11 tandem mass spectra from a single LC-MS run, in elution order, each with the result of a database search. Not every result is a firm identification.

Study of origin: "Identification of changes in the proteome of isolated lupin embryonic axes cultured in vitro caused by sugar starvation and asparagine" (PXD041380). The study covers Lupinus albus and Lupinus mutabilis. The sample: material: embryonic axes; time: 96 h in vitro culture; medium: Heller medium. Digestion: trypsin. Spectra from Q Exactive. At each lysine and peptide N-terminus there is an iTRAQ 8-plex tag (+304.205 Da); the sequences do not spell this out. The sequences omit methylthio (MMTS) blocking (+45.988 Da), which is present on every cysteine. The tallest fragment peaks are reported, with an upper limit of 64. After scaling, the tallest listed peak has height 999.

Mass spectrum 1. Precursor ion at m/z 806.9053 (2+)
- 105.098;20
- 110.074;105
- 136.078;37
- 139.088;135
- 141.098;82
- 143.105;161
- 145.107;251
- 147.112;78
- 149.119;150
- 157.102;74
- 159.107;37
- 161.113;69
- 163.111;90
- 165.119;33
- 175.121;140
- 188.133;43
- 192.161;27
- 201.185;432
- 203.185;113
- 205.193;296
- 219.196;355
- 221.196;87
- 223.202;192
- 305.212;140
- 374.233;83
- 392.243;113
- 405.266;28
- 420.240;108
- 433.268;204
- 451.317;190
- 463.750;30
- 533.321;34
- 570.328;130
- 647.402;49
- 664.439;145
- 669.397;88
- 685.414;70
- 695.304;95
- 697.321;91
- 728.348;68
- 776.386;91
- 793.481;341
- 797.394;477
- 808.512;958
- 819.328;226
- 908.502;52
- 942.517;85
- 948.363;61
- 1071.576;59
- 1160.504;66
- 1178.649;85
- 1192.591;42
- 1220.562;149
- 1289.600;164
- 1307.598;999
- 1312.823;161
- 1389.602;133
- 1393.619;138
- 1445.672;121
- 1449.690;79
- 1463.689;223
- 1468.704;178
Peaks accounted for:
175.121,y1 +R
664.439,y3 +GK
793.481,y4 +E
908.502,y5 +D
1071.576,y6 +Y
1220.562,y7 +C
392.243,b1 +S
819.328,b4 +CYD
948.363,b5 +E
647.402,y3-NH3
797.394,p-H2O++
136.078,immonium Y
305.212,cleaved tag
Leading candidate: SCYDEGKR via the M+1 peak
Est. probability: 0.99
Close rivals: none found
Modifications: only the fixed ones

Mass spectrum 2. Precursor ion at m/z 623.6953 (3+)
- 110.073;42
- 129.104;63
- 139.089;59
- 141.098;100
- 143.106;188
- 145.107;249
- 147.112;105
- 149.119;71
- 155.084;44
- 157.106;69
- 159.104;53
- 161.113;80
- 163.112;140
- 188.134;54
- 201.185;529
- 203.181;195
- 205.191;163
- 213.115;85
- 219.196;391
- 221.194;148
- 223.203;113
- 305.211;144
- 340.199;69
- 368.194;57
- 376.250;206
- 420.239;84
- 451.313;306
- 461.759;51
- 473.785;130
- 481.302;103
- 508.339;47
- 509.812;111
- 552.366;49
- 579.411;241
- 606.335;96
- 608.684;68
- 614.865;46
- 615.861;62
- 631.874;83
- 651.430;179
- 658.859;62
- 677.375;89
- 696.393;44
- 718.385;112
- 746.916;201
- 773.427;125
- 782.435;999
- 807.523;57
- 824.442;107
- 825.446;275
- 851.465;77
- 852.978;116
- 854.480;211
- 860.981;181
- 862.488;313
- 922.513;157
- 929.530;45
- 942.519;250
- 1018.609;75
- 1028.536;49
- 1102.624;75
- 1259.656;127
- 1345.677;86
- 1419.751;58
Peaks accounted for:
451.313,y1 +K
552.366,y2 +T
922.513,y6
461.759,y6++
631.874,y9++ +ALR
696.393,y10++ +E
746.916,y11++ +T
376.250,b1 +A
606.335,b3 +TE
677.375,b4 +A
473.785,b6++ +LR
658.859,b10++
929.530,b6-NH3
305.211,cleaved tag
Leading candidate: ATEALRPGSETK via the M+1 peak
Est. probability: 0.99
Close rivals: none found
Modifications: only the fixed ones

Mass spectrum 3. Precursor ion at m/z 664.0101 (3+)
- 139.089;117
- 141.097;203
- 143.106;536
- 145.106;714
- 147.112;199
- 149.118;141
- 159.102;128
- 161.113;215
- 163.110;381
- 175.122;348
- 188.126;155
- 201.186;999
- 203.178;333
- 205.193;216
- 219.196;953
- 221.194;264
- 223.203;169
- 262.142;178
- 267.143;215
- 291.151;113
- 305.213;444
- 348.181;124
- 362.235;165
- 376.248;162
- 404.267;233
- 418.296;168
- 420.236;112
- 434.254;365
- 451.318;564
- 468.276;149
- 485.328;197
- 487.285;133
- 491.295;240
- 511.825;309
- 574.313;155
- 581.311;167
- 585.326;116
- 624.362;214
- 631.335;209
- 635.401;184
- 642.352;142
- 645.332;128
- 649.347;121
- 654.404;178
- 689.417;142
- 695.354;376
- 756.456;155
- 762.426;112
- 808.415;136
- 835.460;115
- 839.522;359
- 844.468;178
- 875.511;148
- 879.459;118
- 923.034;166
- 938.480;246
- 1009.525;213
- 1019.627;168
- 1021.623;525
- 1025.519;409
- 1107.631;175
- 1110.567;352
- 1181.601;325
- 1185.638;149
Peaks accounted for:
175.122,y1 +R
624.362,y5
938.480,y8 +NEA
1009.525,y9 +A
1110.567,y10 +T
1181.601,y11 +A
434.254,b1 +E
808.415,b4 +M(ox)NI
879.459,b5 +A
631.335,b3-CH4SO
305.213,cleaved tag
Leading candidate: EM(ox)NIATANEAHQLAR via the M+1 peak
Est. probability: 0.80
Close rivals: none found

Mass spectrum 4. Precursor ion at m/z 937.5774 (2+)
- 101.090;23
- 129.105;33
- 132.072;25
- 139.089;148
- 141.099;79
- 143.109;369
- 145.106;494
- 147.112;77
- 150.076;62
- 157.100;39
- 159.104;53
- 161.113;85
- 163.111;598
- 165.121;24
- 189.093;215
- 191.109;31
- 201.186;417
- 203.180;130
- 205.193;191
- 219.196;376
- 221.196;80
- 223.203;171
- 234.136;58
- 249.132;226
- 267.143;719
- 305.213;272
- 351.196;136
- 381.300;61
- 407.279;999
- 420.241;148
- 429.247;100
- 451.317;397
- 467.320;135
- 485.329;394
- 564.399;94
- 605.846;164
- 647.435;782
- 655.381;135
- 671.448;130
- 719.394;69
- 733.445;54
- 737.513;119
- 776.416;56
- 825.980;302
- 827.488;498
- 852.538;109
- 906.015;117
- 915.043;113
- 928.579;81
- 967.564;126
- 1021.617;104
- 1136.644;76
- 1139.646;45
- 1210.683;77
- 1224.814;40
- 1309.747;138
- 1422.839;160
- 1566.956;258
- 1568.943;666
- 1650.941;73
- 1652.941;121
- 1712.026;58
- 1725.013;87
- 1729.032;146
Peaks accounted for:
451.317,y1 +K
564.399,y2 +L
1021.617,y7
1136.644,y8 +D
737.513,b1 +K
852.538,b2 +D
967.564,b3 +D
1139.646,b5 +TA
1210.683,b6 +A
605.846,b6++
1309.747,b7 +V
655.381,b7++
1422.839,b8 +L
305.213,cleaved tag
Leading candidate: KDDTAAVLK via the M+1 peak
Est. probability: 0.85
Close rivals: none found
Modifications: only the fixed ones

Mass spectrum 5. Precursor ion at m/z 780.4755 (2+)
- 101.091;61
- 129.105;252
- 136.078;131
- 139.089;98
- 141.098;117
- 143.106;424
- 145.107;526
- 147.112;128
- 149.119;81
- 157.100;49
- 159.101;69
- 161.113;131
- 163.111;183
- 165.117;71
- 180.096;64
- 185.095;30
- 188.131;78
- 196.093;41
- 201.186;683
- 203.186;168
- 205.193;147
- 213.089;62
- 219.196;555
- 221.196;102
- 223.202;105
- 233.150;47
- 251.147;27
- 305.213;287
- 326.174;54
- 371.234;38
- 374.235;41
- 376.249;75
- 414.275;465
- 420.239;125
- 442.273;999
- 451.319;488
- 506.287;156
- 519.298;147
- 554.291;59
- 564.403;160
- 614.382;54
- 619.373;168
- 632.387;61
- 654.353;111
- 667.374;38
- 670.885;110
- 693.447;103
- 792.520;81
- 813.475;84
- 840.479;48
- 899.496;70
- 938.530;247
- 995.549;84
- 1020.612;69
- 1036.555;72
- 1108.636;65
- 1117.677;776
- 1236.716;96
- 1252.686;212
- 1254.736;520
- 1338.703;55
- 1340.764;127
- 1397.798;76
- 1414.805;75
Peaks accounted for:
451.319,y1 +K
564.403,y2 +I
693.447,y3 +E
792.520,y4 +V
1117.677,y7 +PDI
442.273,b1 +H
654.353,b3 +PD
995.549,b6 +IVE
1108.636,b7 +I
414.275,a1
326.174,internal PDI
305.213,cleaved tag
Leading candidate: HPDIVEIK via the M+1 peak
Est. probability: 0.99
Close rivals: none found
Modifications: only the fixed ones

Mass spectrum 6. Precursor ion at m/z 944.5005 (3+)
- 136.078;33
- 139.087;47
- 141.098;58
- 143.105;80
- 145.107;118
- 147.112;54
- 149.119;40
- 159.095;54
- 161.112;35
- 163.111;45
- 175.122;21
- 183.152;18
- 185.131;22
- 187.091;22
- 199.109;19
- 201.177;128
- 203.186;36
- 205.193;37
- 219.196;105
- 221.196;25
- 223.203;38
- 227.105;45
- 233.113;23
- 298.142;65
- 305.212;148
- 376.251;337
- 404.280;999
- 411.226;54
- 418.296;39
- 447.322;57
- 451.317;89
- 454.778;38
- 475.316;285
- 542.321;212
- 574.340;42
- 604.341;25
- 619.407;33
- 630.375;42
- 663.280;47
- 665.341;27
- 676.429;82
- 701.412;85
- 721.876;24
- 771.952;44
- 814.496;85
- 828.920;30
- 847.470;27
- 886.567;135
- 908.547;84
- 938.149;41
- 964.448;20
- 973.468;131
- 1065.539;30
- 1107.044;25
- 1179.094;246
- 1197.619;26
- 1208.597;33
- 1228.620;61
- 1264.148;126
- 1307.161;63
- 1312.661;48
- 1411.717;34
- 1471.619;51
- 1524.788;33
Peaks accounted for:
451.317,y1 +K
619.407,y3 +PA
676.429,y4 +G
886.567,y6 +PI
1197.619,y9 +SSD(na)
1312.661,y10 +D
1411.717,y11 +V
1179.094,y20++
1228.620,y21++ +V
376.251,b1 +A
475.316,b2 +V
701.412,b4 +PE
1208.597,b9
447.322,a2
136.078,immonium Y
305.212,cleaved tag
Leading candidate: AVPEGTYDAVIVDSSDPIGPAK and a sodium ion in place of a proton (+21.982 Da), position not fixed by the fragments
Est. probability: 0.90
Close rivals: none found

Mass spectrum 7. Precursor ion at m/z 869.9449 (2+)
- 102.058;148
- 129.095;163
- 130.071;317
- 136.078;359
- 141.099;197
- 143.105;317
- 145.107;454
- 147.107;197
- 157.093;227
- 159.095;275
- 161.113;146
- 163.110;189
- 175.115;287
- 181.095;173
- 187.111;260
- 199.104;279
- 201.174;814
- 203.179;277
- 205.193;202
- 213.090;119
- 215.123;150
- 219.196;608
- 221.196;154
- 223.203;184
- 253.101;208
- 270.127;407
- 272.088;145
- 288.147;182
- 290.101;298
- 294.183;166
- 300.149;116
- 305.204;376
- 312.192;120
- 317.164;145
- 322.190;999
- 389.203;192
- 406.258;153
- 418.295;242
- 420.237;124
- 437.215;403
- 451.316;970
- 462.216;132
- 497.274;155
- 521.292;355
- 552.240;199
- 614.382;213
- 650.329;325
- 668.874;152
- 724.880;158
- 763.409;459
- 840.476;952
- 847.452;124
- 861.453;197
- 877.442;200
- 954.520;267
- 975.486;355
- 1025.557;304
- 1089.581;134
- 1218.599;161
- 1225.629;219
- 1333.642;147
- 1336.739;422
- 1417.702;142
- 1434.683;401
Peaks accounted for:
322.190,y2 +FR
437.215,y3 +D
552.240,y4 +N(deam)
1218.599,y10
1333.642,y11 +D
406.258,b1 +T
521.292,b2 +D
650.329,b3 +E
763.409,b4 +I
1417.702,b10
Leading candidate: TDEIPQ(deam)VVN(deam)DFR
Est. probability: 0.85
Close rivals: none found
Modifications: deamidation on Q6 and deamidation on N9
Protein: NADH:flavin oxidoreductase/NADH oxidase N-terminal domain-containing protein (LLUT_LOCUS33132, A0AAV1YDF7)
Position in protein: 158-169

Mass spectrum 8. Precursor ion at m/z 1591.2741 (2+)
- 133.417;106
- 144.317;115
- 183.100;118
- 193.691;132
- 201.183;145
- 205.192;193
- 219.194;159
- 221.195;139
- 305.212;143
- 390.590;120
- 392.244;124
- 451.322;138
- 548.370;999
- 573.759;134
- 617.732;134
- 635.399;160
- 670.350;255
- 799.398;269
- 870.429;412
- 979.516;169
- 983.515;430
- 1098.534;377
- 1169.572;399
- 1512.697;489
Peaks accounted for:
451.322,y1 +K
548.370,y2 +P
635.399,y3 +S
392.244,b1 +S
670.350,b3 +FM
799.398,b4 +E
870.429,b5 +A
983.515,b6 +I
1098.534,b7 +D
1169.572,b8 +A
1512.697,b11 +IDN(deam)
305.212,cleaved tag
Leading candidate: SFMEAIDAIDN(deam)GINQYDTDQSPK
Est. probability: 0.85
Close rivals: none found
Modifications: deamidation on N11

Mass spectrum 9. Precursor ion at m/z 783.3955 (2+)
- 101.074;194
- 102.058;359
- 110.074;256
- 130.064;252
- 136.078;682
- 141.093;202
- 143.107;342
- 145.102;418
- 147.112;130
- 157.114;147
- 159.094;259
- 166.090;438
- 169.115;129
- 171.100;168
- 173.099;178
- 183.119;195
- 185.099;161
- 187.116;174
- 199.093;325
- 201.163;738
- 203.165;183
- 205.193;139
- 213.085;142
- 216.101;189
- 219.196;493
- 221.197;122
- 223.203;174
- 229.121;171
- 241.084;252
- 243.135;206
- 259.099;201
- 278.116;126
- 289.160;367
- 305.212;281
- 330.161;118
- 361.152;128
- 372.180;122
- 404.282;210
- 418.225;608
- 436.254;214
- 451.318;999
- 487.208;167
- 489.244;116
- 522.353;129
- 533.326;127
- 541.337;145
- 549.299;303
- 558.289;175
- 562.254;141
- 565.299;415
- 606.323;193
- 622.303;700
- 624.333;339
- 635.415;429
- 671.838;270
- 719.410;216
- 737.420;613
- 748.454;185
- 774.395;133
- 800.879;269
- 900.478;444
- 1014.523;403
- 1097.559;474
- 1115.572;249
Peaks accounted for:
436.254,b1 +M
624.333,b3 +TS
737.420,b4 +I
900.478,b5 +Y
1014.523,b6 +N
1115.572,b7 +T
606.323,b3-H2O
719.410,b4-H2O
1097.559,b7-H2O
774.395,p-H2O++
136.078,immonium Y
305.212,cleaved tag
Leading candidate: MTSIYNTIGDF
Est. probability: 0.99
Close rivals: none found
Modifications: only the fixed ones
Protein: Putative START-like domain, Bet v I type allergen (Lalb_Chr07g0182221, A0A6A4Q8D5)
Position in protein: 117-127

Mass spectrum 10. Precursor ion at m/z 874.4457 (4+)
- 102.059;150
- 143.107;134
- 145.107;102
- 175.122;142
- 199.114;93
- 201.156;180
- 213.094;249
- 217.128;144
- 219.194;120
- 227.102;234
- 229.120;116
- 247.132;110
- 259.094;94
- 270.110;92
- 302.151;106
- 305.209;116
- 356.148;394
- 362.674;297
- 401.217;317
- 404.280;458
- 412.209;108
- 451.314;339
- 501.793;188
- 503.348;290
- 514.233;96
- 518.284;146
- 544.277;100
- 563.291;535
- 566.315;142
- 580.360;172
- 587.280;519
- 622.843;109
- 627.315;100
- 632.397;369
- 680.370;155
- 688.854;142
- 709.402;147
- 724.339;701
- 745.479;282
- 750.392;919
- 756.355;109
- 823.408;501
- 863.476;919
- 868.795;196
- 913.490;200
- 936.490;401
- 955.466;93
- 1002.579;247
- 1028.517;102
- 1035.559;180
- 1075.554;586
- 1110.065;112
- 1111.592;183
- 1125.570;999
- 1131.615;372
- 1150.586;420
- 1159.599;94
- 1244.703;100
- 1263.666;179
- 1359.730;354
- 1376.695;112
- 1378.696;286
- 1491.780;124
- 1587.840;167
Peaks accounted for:
1131.615,b9
1244.703,b10 +L
1359.730,b11 +N(deam)
Leading candidate: GASGQALQNLN(deam)LMM(ox)GYPENLGLHYQPLFP
Est. probability: 0.15
Close rivals: GASGQALQNLN(deam)LM(ox)MGYPENLGLHYQPLFP (prob. 0.10); VHMEEDAGKLMHTEIGNYSQVDLNR (prob. 0.10)

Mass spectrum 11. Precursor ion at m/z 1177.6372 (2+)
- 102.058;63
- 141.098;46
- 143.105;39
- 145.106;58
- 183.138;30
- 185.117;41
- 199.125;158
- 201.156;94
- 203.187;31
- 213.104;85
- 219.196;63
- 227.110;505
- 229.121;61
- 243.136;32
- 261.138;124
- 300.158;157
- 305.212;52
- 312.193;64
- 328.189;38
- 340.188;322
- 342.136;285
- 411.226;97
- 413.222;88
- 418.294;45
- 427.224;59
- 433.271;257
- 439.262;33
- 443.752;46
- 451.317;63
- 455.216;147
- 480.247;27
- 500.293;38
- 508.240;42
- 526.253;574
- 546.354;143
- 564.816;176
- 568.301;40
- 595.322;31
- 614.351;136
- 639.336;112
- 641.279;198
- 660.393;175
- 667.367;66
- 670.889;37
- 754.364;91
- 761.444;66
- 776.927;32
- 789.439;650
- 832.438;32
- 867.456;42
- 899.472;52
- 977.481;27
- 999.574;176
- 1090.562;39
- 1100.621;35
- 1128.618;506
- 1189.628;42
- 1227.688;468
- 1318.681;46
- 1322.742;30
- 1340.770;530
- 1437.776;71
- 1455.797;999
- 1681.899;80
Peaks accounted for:
899.472,y8
433.271,b1 +Q
546.354,b2 +L
660.393,b3 +N
789.439,b4 +E
999.574,b6 +PL
1128.618,b7 +E
1227.688,b8 +V
1340.770,b9 +I
1455.797,b10 +D
1681.899,b12 +PE
243.136,y2-H2O
1437.776,b10-H2O
761.444,a4
1100.621,a7
340.188,internal EPL
411.226,internal PEIA
455.216,internal IDPE
526.253,internal PEIAD
639.336,internal PEIADI
667.367,internal PLEVID
305.212,cleaved tag
Leading candidate: QLNEPLEVIDPEIADIIE
Est. probability: 0.99
Close rivals: none found
Modifications: only the fixed ones
Protein: Serine hydroxymethyltransferase (LLUT_LOCUS18890, A0AAV1X8B7)
Position in protein: 31-48